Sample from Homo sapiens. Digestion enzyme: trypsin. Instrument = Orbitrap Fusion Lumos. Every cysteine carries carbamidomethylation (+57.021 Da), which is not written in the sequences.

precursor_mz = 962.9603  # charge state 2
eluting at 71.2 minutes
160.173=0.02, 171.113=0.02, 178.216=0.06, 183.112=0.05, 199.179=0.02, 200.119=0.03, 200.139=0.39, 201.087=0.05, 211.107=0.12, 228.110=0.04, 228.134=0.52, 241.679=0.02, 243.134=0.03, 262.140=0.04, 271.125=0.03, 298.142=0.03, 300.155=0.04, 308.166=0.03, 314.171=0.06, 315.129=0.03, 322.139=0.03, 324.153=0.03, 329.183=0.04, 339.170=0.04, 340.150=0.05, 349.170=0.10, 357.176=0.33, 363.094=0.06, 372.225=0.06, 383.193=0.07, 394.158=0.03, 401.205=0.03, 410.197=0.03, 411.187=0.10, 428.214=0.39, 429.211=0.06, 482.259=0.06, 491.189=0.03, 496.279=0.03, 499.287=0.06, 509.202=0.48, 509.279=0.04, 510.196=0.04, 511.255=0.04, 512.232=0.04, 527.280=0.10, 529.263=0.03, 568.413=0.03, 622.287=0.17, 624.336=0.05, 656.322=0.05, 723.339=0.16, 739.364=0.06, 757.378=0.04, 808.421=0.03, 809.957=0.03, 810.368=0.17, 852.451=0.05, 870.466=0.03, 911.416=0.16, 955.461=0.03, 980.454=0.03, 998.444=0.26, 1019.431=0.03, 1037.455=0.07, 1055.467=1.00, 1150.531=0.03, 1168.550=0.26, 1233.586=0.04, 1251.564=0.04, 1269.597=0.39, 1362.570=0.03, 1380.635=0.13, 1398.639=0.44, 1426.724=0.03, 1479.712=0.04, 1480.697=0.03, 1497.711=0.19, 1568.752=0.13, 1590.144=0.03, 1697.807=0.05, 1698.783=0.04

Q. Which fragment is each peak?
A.
- 262.140: y2
- 349.170: y3
- 509.202: y4
- 622.287: y5
- 723.339: y6
- 810.368: y7
- 911.416: y8
- 998.444: y9
- 1055.467: y10
- 1168.550: y11
- 1269.597: y12
- 1398.639: y13
- 1497.711: y14
- 1568.752: y15
- 1697.807: y16
- 228.134: b2
- 357.176: b3
- 428.214: b4
- 527.280: b5
- 656.322: b6
- 757.378: b7
- 870.466: b8
- 491.189: y4-18
- 1037.455: y10-18
- 1150.531: y11-18
- 1380.635: y13-18
- 1479.712: y14-18
- 1480.697: y14-17
- 211.107: b2-17
- 339.170: b3-18
- 340.150: b3-17
- 410.197: b4-18
- 411.187: b4-17
- 509.279: b5-18
- 739.364: b7-18
- 852.451: b8-18
- 200.139: a2
- 329.183: a3
- 499.287: a5
- 171.113: int. AV
- 201.087: int. EA
- 243.134: int. LE
- 300.155: int. EAV
- 314.171: int. LEA
- 363.094: int. CSD
- 401.205: int. AVET

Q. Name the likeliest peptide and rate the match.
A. NLEAVETLGSTSTICSDK, secure

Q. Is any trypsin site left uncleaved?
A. No.

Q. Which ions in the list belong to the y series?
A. y2, y3, y4, y5, y6, y7, y8, y9, y10, y11, y12, y13, y14, y15 and y16.

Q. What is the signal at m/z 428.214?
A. m/z 428.214 is assigned as b4, that is, the first 4 residues (NLEA), charge 1+.

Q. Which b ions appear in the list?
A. b2, b3, b4, b5, b6, b7 and b8.